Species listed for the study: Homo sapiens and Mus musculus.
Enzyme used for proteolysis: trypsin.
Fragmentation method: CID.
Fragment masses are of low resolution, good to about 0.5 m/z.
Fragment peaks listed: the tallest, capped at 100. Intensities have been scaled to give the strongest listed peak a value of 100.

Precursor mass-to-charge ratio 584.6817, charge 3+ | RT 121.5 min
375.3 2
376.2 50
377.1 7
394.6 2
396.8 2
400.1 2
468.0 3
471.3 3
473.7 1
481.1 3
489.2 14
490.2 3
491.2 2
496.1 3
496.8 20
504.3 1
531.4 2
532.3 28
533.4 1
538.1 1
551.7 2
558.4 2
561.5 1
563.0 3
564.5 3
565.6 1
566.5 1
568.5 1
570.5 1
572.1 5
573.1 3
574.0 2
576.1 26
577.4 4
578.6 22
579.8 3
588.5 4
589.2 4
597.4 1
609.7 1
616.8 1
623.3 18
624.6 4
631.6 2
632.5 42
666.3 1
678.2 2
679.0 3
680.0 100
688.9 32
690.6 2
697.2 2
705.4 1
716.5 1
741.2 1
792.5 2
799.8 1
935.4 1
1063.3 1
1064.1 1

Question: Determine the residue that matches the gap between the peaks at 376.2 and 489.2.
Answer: The match is leucine or isoleucine (L/I): gap 113.0, residue mass 113.1.

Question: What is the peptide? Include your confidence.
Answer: {"(+229.16)-VAATYEAGALSLK(+229.16)": "confident, 99%"}

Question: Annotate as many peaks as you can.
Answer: 376.2 -> y1+ +K(+229.16), 489.2 -> y2+ +L, 576.1 -> y3+ +S, 400.1 -> b2+ +(+229.16)-VA, 572.1 -> b4+ +AT, 496.8 -> b8++, 532.3 -> b9++ +A, 632.5 -> b11++ +LS, 688.9 -> b12++ +L, 623.3 -> b11-H2O++, 680.0 -> b12-H2O++, 578.6 -> prec-H2O+++, 377.1 -> y1+ isotope, 490.2 -> y2+ isotope

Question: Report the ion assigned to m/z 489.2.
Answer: m/z 489.2, ion y2+, the last 2 residues (LK), charge 1+.